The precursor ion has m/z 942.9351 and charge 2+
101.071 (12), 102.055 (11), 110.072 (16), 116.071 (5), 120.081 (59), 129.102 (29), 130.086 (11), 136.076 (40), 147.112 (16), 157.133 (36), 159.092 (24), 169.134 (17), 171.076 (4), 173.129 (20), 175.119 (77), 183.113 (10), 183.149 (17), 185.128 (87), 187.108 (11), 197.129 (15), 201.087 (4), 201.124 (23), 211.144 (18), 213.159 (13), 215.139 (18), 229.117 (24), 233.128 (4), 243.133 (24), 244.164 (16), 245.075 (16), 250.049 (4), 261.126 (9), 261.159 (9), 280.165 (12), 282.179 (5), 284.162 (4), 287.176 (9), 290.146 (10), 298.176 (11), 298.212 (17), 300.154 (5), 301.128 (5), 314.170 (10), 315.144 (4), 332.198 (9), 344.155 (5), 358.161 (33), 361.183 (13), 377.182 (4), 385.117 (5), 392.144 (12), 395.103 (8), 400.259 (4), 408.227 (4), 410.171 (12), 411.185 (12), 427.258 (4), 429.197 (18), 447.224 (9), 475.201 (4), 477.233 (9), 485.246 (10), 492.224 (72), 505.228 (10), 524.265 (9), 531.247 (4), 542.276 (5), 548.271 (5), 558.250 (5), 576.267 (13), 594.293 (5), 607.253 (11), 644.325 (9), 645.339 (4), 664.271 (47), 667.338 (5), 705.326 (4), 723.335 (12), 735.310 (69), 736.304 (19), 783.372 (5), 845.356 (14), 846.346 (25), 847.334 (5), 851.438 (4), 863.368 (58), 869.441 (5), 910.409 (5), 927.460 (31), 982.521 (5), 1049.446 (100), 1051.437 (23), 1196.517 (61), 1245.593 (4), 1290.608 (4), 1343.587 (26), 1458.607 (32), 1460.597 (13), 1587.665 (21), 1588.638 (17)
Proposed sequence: LAIEDFFWQAGDMADR
Estimated confidence: 0.99
Formula: C85H121N21O26S; Calculated mass: 1883.8512 Da; Error: +2.3 ppm; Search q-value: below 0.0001; Observed mass: 1883.856 Da; Order taken from the database: L1-A2
Assignments: 175.119 -> y1 | 290.146 -> y2 | 361.183 -> y3 | 492.224 -> y4 | 607.253 -> y5 | 664.271 -> y6 | 735.310 -> y7 | 863.368 -> y8 | 1049.446 -> y9 | 1196.517 -> y10 | 1343.587 -> y11 | 1458.607 -> y12 | 1587.665 -> y13 | 185.128 -> b2 | 298.212 -> b3 | 427.258 -> b4 | 344.155 -> y3-NH3 | 475.201 -> y4-NH3 | 845.356 -> y8-H2O | 846.346 -> y8-NH3 | 157.133 -> a2 | 215.139 -> IE-CO internal | 243.133 -> IE internal | 245.075 -> ED internal | 314.170 -> AIE internal | 315.144 -> WQ internal | 358.161 -> IED internal | 392.144 -> EDF internal | 410.171 -> DFF internal | 429.197 -> AIED internal | 505.228 -> IEDF internal | 101.071 -> immonium Q | 102.055 -> immonium E | 120.081 -> immonium F | 159.092 -> immonium W

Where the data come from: Sample organism: Drosophila melanogaster. Peptides were produced with trypsin as the protease. MS2 spectra: HCD, acquired on Q Exactive.